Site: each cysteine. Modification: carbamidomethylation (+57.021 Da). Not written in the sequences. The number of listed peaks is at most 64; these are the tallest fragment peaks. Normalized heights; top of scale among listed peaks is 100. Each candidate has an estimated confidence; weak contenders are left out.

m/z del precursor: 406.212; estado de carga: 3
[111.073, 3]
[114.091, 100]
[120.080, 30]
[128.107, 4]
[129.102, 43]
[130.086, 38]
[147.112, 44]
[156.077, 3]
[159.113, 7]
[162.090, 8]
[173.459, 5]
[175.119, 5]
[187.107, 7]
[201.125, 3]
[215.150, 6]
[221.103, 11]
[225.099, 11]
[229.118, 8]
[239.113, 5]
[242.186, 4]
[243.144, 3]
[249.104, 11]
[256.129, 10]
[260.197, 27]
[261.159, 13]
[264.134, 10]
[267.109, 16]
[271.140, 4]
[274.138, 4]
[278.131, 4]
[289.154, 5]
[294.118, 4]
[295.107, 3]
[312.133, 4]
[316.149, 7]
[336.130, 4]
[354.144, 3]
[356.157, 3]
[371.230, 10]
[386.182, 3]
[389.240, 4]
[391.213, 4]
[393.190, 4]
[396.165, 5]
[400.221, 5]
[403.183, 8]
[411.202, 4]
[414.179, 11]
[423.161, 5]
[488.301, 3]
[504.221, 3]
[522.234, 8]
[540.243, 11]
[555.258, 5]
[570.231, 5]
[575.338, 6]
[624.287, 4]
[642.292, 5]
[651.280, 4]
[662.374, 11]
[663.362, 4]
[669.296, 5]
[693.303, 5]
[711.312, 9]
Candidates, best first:
1. [+42.0106]-VFEHSSVELK - 90%
PTMs: acetylation on the N-terminus
Theoretical neutral mass: 1215.6136 Da
Explained intensity: 79%
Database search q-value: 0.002
Observed mass: 1215.614 Da
Matched peaks: 114.091 = a1 | 120.080 = imm F | 129.102 = y1-H2O | 130.086 = y1-NH3 | 147.112 = y1 | 159.113 = SV-CO internal | 187.107 = SV internal | 201.125 = VE-CO internal | 225.099 = HS internal | 229.118 = VE internal | 239.113 = EH-CO internal | 242.186 = y2-H2O | 256.129 = SSV-H2O internal | 260.197 = y2 | 261.159 = a2 | 267.109 = EH internal | 271.140 = b2-H2O | 274.138 = SSV internal | 278.131 = b4^2 | 289.154 = b2 | 294.118 = HSS-H2O internal | 312.133 = HSS internal | 316.149 = SVE internal | 336.130 = EHS-H2O internal | 354.144 = EHS internal | 356.157 = b6-H2O^2 | 371.230 = y3-H2O | 389.240 = y3 | 391.213 = y7-H2O^2 | 396.165 = FEH-H2O internal | 400.221 = y7^2 | 403.183 = SSVE internal | 411.202 = HSSV internal | 414.179 = FEH internal | 488.301 = y4 | 555.258 = b4 | 575.338 = y5 | 624.287 = b5-H2O | 642.292 = b5 | 662.374 = y6 | 711.312 = b6-H2O

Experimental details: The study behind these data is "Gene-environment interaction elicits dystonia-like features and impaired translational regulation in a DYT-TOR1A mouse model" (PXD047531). Organism of origin: Mus musculus. Sample details: material: cerebral cortex; treatment: naive (no nerve injury); fraction: 5. Peptides were generated by digestion with trypsin. Run on Orbitrap Fusion, fragmented with HCD.